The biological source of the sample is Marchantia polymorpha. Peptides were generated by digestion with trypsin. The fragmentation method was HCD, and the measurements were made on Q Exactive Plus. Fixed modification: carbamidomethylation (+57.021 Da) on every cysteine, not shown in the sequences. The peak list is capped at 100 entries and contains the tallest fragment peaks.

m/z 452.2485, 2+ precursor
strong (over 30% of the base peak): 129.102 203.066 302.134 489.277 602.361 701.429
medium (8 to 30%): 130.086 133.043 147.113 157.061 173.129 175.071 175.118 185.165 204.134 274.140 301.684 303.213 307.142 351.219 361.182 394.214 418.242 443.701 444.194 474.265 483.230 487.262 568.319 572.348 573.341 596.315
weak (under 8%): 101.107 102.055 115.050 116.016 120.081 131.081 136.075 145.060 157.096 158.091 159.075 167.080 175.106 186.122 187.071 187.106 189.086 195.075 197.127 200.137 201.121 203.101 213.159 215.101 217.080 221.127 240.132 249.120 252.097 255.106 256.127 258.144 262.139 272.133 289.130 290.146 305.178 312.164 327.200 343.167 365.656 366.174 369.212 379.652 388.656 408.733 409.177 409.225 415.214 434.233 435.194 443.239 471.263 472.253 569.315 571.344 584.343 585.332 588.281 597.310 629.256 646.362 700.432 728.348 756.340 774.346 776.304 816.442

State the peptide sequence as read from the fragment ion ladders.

Precursor at m/z 452.2485 and 2+, hence neutral mass 902.482 Da.

The y series goes from the C-terminus, and its starting value is water plus a proton (19.018):
y1 147.113: +128.095 = K
y2 303.213: +156.100 = R
y3 418.242: +115.029 = D
y4 489.277: +71.035 = A
y5 602.361: +113.084 = L/I
y6 701.429: +99.068 = V
From the end of the y ladder to the whole peptide (MH+): 202.06 = a gap that may be A + M, or D + S (this step gives no order)

For the b series, read from the N-terminus and start from a proton (1.007):
b2 203.066: +202.059 = a gap that may be A + M, or D + S (this step gives no order)
b3 302.134: +99.068 = V
b4 415.214: +113.080 = L/I

The steps fix <202.059>VLADRK, where a mass stands for residues that they leave open. I and L are not distinguished.

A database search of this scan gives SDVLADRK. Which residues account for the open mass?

202.059 Da is SD, whose residues add up to 202.059.
Peptide mass: 902.482 Da (calculated).

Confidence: very strong
Marked peaks: 147.113 (y1 +K) | 303.213 (y2 +R) | 418.242 (y3 +D) | 489.277 (y4 +A) | 602.361 (y5 +L) | 301.684 (y5 2+) | 701.429 (y6 +V) | 351.219 (y6 2+) | 408.733 (y7 2+ +D) | 203.066 (b2 +SD) | 302.134 (b3 +V) | 415.214 (b4 +L) | 129.102 (y1-H2O) | 130.086 (y1-NH3) | 471.263 (y4-H2O) | 472.253 (y4-NH3) | 585.332 (y5-NH3) | 175.071 (a2) | 274.140 (a3) | 443.239 (precursor-H2O 2+) | 159.075 (int. AD-CO) | 185.165 (int. VL-CO) | 187.071 (int. AD) | 187.106 (int. DV-CO) | 213.159 (int. VL) | 215.101 (int. DV) | 272.133 (int. DR) | 101.107 (imm K)